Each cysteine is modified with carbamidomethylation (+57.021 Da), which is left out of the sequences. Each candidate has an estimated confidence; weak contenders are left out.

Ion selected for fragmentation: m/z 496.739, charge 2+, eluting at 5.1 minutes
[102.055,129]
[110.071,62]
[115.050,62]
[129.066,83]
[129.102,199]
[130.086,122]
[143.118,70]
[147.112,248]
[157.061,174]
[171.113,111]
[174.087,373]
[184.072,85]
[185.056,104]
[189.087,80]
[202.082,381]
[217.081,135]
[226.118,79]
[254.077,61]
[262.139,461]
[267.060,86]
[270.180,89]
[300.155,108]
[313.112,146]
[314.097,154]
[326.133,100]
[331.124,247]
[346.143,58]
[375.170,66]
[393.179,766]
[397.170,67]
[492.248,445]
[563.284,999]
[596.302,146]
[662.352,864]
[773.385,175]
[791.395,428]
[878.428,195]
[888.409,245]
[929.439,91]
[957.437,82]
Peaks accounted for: y(1) = 147.11 | y(2) = 262.14 | y(3) = 393.18 | y(4) = 492.25 | y(5) = 563.28 | y(6) = 662.35 | y(7) = 791.40 | y(8) = 878.43 | b(2) = 202.08 | b(3) = 331.12 | y(1)-H2O = 129.10 | y(1)-NH3 = 130.09 | y(3)-H2O = 375.17 | y(7)-H2O = 773.39 | b(2)-H2O = 184.07 | b(2)-NH3 = 185.06 | b(3)-H2O = 313.11 | b(3)-NH3 = 314.10 | a(2) = 174.09 | internal VA-CO = 143.12 | internal VA = 171.11 | internal SE-CO = 189.09 | internal SE = 217.08 | internal VAV = 270.18 | internal EVA = 300.16 | internal VMD = 346.14 | immonium E = 102.06
Proposed sequence: NSEVAVMDK (99%)
Modified residues: none
Chemical formula: C40H69N11O16S
Theoretical neutral mass: 991.4644 Da
Share of listed intensity explained: 84%
Cleavages seen: 8 of 8
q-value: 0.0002
Order not shown by the fragments: none

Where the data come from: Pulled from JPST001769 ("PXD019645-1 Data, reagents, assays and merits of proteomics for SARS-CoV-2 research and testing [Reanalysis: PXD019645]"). Cleavage enzyme: trypsin. Note that the instrument was Orbitrap Fusion Lumos.